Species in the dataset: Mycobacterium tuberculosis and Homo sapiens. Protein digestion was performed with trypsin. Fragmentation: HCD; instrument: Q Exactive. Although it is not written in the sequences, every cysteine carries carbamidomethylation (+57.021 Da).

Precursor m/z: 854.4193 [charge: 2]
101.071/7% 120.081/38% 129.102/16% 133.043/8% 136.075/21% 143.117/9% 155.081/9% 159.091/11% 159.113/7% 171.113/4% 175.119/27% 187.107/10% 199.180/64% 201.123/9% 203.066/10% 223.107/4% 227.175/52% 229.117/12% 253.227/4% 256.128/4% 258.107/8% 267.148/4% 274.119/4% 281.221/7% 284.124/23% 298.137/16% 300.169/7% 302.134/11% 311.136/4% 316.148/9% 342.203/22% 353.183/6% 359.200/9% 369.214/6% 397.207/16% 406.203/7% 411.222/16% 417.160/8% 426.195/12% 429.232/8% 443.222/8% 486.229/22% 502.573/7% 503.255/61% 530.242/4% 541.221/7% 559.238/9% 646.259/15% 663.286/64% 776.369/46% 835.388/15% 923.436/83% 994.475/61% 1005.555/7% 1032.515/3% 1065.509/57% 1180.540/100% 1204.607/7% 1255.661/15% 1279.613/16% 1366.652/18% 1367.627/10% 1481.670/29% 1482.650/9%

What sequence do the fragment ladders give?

In neutral form, the 2+ precursor at m/z 854.4193 has a mass of 1706.824 Da.

Series: y; read from: C-terminus; start: water plus a proton (19.018):
y1 175.119: +156.101 = R
y ion 406.203: +231.084 = possibly A + C(+57.02) (order not shown)
y ion 503.255: +97.052 = P
y ion 663.286: +160.031 = C(+57.02)
y ion 776.369: +113.083 = L/I
y ion 923.436: +147.067 = F
y ion 994.475: +71.039 = A
y ion 1065.509: +71.034 = A
y ion 1180.540: +115.031 = D
y ion 1279.613: +99.073 = V
y ion 1481.670: +202.057 = possibly D + S (order not shown)
From the end of the y ladder to the whole peptide (MH+): 226.16 = maybe L/I + L/I

Reading from the N-terminal end, the b series starts at a proton (1.007):
b2 227.175: +226.168 = maybe L/I + L/I
b3 342.203: +115.028 = D
b4 429.232: +87.029 = S

These singly charged ions give only part of the sequence: <gap 226.168>DSVDAAFLCP<gap 231.084>R. L stands for leucine or isoleucine, which have the same mass.

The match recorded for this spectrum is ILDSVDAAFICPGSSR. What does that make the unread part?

226.168: IL, 226.168 by calculation
231.084: GSS, 231.086 by calculation
Its calculated mass is 1706.830 Da, and the precursor gives 1706.824.

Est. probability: 0.99
Ion assignments: 120.081 = imm F, 133.043 = imm C(cam), 155.081 = internal PG, 159.113 = internal SV-CO, 175.119 = y1, 187.107 = internal SV, 199.180 = a2, 201.123 = internal LD-CO, 203.066 = internal DS, 227.175 = b2, 229.117 = internal LD, 258.107 = internal DAA, 274.119 = internal IC, 284.124 = internal DSV-H2O, 298.137 = internal LDS-H2O, 302.134 = internal DSV, 316.148 = internal LDS, 342.203 = b3, 406.203 = y4, 411.222 = b4-H2O, 417.160 = internal DSVD, 429.232 = b4, 486.229 = y5-NH3, 503.255 = y5, 646.259 = y6-NH3, 663.286 = y6, 776.369 = y7, 923.436 = y8, 994.475 = y9, 1065.509 = y10, 1180.540 = y11, 1279.613 = y12, 1481.670 = y14